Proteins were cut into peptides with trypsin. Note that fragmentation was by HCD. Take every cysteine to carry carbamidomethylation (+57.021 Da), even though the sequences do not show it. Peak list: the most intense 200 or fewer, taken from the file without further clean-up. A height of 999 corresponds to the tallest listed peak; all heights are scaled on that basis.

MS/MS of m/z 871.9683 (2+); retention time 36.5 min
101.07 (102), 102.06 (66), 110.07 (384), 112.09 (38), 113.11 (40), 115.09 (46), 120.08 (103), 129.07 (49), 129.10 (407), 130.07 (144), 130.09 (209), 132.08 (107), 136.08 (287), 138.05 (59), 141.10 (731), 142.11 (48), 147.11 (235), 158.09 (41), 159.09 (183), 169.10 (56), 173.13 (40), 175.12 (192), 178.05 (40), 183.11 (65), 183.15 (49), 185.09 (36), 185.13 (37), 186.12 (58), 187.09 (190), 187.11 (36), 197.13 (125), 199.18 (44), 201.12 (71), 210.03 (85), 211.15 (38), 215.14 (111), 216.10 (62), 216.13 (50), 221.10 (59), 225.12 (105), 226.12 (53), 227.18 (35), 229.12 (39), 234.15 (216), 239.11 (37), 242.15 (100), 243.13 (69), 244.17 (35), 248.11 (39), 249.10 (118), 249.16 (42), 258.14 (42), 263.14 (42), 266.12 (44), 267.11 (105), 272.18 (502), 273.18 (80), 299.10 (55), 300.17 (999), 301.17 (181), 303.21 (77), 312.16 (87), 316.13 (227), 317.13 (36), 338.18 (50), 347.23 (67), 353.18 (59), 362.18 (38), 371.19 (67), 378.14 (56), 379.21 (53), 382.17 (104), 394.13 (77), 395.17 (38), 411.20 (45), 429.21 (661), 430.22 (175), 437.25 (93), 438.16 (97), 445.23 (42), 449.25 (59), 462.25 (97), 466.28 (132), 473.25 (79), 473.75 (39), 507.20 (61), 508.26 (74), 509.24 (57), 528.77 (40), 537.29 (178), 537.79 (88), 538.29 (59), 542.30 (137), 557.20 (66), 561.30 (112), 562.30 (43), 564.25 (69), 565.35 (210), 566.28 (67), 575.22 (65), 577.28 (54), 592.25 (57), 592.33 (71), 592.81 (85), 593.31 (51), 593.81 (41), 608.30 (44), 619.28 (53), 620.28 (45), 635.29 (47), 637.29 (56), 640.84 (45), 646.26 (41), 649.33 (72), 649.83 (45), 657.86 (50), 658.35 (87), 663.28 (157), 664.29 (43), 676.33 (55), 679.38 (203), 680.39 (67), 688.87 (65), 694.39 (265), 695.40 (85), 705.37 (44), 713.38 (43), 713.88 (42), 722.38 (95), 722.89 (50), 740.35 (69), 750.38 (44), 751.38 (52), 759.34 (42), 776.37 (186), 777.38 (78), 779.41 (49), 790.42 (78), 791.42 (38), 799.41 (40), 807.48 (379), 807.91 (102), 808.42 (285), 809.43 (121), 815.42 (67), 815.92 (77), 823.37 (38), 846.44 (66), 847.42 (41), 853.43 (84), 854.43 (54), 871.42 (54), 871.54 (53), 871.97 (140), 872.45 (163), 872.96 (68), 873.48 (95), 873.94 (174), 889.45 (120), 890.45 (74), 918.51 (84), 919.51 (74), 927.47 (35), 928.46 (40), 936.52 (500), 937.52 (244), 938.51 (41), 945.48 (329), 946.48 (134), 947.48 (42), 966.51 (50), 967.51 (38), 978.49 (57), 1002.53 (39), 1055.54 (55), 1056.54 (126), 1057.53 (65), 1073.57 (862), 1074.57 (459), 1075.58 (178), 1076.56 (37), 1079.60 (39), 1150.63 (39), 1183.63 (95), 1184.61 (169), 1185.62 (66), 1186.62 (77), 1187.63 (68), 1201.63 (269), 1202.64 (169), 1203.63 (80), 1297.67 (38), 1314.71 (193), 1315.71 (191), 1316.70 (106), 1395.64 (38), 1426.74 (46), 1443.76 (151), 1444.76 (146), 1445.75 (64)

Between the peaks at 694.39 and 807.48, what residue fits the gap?
The match is leucine or isoleucine (L/I): gap 113.09, residue mass 113.08.

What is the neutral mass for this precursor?
1741.922 Da; that is (m/z − 1.00728) times 2.

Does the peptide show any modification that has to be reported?
Nope.

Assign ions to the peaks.
101.07 Q immonium, 102.06 E immonium, 110.07 H immonium, 112.09 R-NH3 immonium, 129.10 y1-H2O+, 130.09 y1-NH3+, 136.08 Y immonium, 147.11 y1+, 159.09 W immonium, 201.12 EV-CO internal, 215.14 EL-CO internal, 225.12 EL-H2O internal, 229.12 EV internal, 239.11 HE-CO internal, 242.15 LQ internal, 243.13 EL internal, 249.10 HE-H2O internal, 263.14 VY internal, 266.12 QH internal, 267.11 HE internal, 272.18 a2+, 273.18 a2+ M+1, 300.17 b2+, 301.17 b2+ M+1, 303.21 y2+, 316.13 WE internal, 317.13 WE internal M+1, 353.18 ELQ-H2O internal, 371.19 ELQ internal, 379.21 LQH internal, 395.17 QHE internal, 411.20 b3-H2O+, 429.21 b3+, 430.22 b3+ M+1, 449.25 y3-NH3+, 466.28 y3+, 508.26 ELQH internal, 537.29 y8++, 537.79 y8++ M+1, 538.29 y8++ M+2, 542.30 b4+, 565.35 y4+, 592.81 y9-NH3++, 657.86 y10++, 694.39 y5+, 695.40 y5+ M+1, 713.38 y11-H2O++, 713.88 y11-H2O++ M+1, 722.38 y11++, 722.89 y11++ M+1, 807.48 y6+, 815.42 y12++, 815.92 y12++ M+1, 871.97 prec++, 918.51 y7-H2O+, 919.51 y7-H2O+ M+1, 936.52 y7+, 937.52 y7+ M+1, 1073.57 y8+, 1074.57 y8+ M+1, 1075.58 y8+ M+2, 1183.63 y9-H2O+, 1184.61 y9-NH3+, 1185.62 y9-NH3+ M+1, 1186.62 y9-NH3+ M+2, 1187.63 y9-NH3+ M+3, 1201.63 y9+, 1202.64 y9+ M+1, 1314.71 y10+, 1315.71 y10+ M+1, 1426.74 y11-NH3+, 1443.76 y11+, 1444.76 y11+ M+1

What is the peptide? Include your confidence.
LWELQHEIEVYRK
Confidence: 99%

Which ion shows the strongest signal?
The peak at m/z 300.17 belongs to b2+, i.e. the first 2 residues (LW), charge 1+.

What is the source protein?
Fatty-acid amide hydrolase 1 (FAAH, O00519), residues 444 to 456.